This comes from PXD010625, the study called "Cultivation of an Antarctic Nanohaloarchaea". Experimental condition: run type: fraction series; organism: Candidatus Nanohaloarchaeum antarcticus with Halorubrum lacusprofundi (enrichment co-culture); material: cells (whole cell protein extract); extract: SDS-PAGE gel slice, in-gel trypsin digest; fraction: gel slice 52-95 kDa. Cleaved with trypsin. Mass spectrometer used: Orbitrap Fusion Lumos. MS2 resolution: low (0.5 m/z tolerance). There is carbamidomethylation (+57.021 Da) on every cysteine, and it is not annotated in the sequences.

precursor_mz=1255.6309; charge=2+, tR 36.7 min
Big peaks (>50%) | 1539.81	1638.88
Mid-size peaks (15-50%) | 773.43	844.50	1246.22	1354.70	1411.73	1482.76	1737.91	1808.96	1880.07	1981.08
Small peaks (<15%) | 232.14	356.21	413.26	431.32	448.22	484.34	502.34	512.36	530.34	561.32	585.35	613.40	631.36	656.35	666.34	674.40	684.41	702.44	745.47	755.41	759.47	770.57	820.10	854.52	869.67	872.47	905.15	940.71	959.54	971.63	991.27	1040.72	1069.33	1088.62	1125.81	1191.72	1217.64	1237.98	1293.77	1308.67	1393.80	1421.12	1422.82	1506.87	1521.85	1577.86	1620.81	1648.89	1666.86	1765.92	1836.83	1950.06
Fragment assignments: 232.14 = y2; 448.22 = y4; 561.32 = y5; 674.40 = y6; 745.47 = y7; 844.50 = y8; 959.54 = y9; 1088.62 = y10; 1217.64 = y11; 1354.70 = y12; 1411.73 = y13; 1482.76 = y14; 1539.81 = y15; 770.57 = y15++; 1638.88 = y16; 820.10 = y16++; 1737.91 = y17; 869.67 = y17++; 1808.96 = y18; 905.15 = y18++; 1880.07 = y19; 940.71 = y19++; 1981.08 = y20; 991.27 = y20++; 1040.72 = y21++; 1069.33 = y22++; 1125.81 = y23++; 530.34 = b5; 631.36 = b6; 702.44 = b7; 773.43 = b8; 872.47 = b9; 971.63 = b10; 1293.77 = b14; 1422.82 = b15; 1666.86 = b17; 1765.92 = b18; 1836.83 = b19; 1950.06 = b20; 656.35 = y6-H2O; 1393.80 = y13-H2O; 1521.85 = y15-H2O; 1620.81 = y16-H2O; 356.21 = b3-H2O; 413.26 = b4-H2O; 512.36 = b5-H2O; 613.40 = b6-H2O; 684.41 = b7-H2O; 755.41 = b8-H2O; 854.52 = b9-H2O; 1648.89 = b17-H2O; 502.34 = a5
Top candidate: EMLGVTAAVVGAGHEEDVALLTDGR, 99%
Elemental formula: C106H176N30O38S | Precursor error: -0.4 ppm | Matched intensity: 91% | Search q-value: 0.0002 | Measured neutral mass: 2509.247 Da | Order taken from the database: E1-M2, T22-D23, G24-R25